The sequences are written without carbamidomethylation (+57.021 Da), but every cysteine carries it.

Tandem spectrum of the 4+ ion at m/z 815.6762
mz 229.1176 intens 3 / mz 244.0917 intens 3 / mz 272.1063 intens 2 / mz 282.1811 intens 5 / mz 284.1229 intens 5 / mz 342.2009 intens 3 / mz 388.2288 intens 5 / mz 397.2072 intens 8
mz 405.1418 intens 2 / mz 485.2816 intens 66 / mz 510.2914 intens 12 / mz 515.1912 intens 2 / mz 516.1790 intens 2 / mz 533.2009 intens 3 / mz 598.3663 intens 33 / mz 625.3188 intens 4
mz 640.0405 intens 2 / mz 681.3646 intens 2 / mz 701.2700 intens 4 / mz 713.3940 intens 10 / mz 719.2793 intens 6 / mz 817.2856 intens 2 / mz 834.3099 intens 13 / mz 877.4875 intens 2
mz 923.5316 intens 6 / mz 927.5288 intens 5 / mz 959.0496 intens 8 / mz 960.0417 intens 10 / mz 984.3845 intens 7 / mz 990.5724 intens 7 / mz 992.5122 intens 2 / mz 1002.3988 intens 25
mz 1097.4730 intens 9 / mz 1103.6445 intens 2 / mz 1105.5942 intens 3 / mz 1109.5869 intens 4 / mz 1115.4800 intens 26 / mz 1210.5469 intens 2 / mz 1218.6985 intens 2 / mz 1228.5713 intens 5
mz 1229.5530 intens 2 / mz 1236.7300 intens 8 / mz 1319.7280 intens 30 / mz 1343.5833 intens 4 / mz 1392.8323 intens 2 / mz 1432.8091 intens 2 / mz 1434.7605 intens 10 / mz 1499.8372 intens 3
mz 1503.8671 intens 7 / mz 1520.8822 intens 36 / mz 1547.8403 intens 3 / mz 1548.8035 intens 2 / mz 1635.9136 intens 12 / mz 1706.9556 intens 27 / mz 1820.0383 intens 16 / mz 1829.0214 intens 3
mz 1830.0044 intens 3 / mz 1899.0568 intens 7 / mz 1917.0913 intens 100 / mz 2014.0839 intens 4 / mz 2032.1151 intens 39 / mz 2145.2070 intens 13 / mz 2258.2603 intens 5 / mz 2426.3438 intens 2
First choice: GTMDQWDPALIDPLADQRPVILTDIPGVGR
How sure: 0.99
Monoisotopic mass: 3258.6707 Da; Protein match: AB hydrolase-1 domain-containing protein (SMACR_05061, A0A8S8ZRK5); Order not shown by the fragments: G1-D4, P8-A9, P19-I21, L22-T23, G27-R30
Fragment assignments:
mz 229.1176 intens 3 = internal-ID / mz 244.0917 intens 3 = internal-DQ / mz 272.1063 intens 2 = b3-H2O / mz 282.1811 intens 5 = internal-PAL / mz 284.1229 intens 5 = internal-DPA / mz 342.2009 intens 3 = internal-LID / mz 388.2288 intens 5 = y4 / mz 397.2072 intens 8 = internal-DPAL
mz 405.1418 intens 2 = b4 / mz 485.2816 intens 66 = y5 / mz 510.2914 intens 12 = internal-PALID / mz 515.1912 intens 2 = b5-H2O / mz 516.1790 intens 2 = b5-NH3 / mz 533.2009 intens 3 = b5 / mz 598.3663 intens 33 = y6 / mz 625.3188 intens 4 = unassigned
mz 640.0405 intens 2 = unassigned / mz 681.3646 intens 2 = internal-PLADQR / mz 701.2700 intens 4 = b6-H2O / mz 713.3940 intens 10 = y7 / mz 719.2793 intens 6 = b6 / mz 817.2856 intens 2 = b7-NH3 / mz 834.3099 intens 13 = b7 / mz 877.4875 intens 2 = unassigned
mz 923.5316 intens 6 = unassigned / mz 927.5288 intens 5 = y9 / mz 959.0496 intens 8 = y18++ / mz 960.0417 intens 10 = unassigned / mz 984.3845 intens 7 = b9-H2O / mz 990.5724 intens 7 = unassigned / mz 992.5122 intens 2 = unassigned / mz 1002.3988 intens 25 = b9
mz 1097.4730 intens 9 = b10-H2O / mz 1103.6445 intens 2 = unassigned / mz 1105.5942 intens 3 = unassigned / mz 1109.5869 intens 4 = unassigned / mz 1115.4800 intens 26 = b10 / mz 1210.5469 intens 2 = b11-H2O / mz 1218.6985 intens 2 = unassigned / mz 1228.5713 intens 5 = b11
mz 1229.5530 intens 2 = unassigned / mz 1236.7300 intens 8 = y12 / mz 1319.7280 intens 30 = unassigned / mz 1343.5833 intens 4 = b12 / mz 1392.8323 intens 2 = y13 / mz 1432.8091 intens 2 = unassigned / mz 1434.7605 intens 10 = unassigned / mz 1499.8372 intens 3 = unassigned
mz 1503.8671 intens 7 = y14-NH3 / mz 1520.8822 intens 36 = y14 / mz 1547.8403 intens 3 = unassigned / mz 1548.8035 intens 2 = unassigned / mz 1635.9136 intens 12 = y15 / mz 1706.9556 intens 27 = y16 / mz 1820.0383 intens 16 = y17 / mz 1829.0214 intens 3 = unassigned
mz 1830.0044 intens 3 = unassigned / mz 1899.0568 intens 7 = unassigned / mz 1917.0913 intens 100 = y18 / mz 2014.0839 intens 4 = y19-H2O / mz 2032.1151 intens 39 = y19 / mz 2145.2070 intens 13 = y20 / mz 2258.2603 intens 5 = y21 / mz 2426.3438 intens 2 = unassigned

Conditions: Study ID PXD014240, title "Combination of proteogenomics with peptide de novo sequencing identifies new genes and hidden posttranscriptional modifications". The sample analysed here came from Sordaria macrospora. Experimental condition: strain: R19027 (wild type); genotype: wild type; genome: PRJNA391581; material: mycelium; time: 7 days; medium: BMM liquid medium; method: trypsin digestion, pH 8. Proteins were subjected to digestion with trypsin.